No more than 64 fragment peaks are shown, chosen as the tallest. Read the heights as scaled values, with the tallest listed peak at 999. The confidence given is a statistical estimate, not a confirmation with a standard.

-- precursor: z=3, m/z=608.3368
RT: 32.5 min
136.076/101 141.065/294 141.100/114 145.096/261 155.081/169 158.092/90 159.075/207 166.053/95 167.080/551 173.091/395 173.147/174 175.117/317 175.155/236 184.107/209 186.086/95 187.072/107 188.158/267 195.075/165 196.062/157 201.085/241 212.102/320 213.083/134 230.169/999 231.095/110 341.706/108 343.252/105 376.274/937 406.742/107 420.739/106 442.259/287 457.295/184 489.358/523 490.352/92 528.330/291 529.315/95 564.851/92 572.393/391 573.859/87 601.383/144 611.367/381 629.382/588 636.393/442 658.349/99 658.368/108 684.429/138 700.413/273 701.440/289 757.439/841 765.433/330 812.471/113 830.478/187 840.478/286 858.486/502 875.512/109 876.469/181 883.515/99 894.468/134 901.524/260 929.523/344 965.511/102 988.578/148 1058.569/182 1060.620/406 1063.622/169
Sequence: (tmt)-LNATAGTAEEM(ox)LK(tmt) - 0.99
Calculated mass: 1821.9912 Da | Precursor error: -1.4 ppm | Matched intensity: 66% | Bonds covered: 12 of 12 | Observed mass: 1821.989 Da | Order not fixed by the main ion series: none
Matched peaks:
* 230.169 = cleaved tag
* 376.274 = y_1
* 757.439 = b_6
* 629.382 = b_4
* 489.358 = y_2
* 858.486 = b_7
* 636.393 = y_3
* 173.091 = int(AT)
* 572.393 = y_3-CH4SO
* 611.367 = b_4-H2O
* 929.523 = b_8
* 765.433 = y_4
* 141.065 = int(GT-H2O)
* 528.330 = b_3
* 701.440 = y_4-CH4SO
* 840.478 = b_7-H2O
* 700.413 = b_5
* 145.096 = int(AT-CO)
* 901.524 = a_8
* 201.085 = int(AE)
* 159.075 = int(GT)
* 830.478 = y_5-CH4SO
* 457.295 = b_2
* 1058.569 = b_9
* 876.469 = y_5-H2O
* 155.081 = int(AT-H2O)
* 601.383 = a_4
* 894.468 = y_5
* 343.252 = b_1
* 965.511 = y_6
* 186.086 = int(NA)
* 158.092 = int(NA-CO)

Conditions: Sample conditions: organism: Haematococcus pluvialis; material: extracellular vesicles from culture medium; treatment: high light (350 µmol/m2/s) and sodium acetate (45 mM) stress; extract: exosome protein extraction kit, tryptic peptides; method: TMT labelling, HPLC fractionation, LC-MS/MS. The protein sample was treated with trypsin for digestion.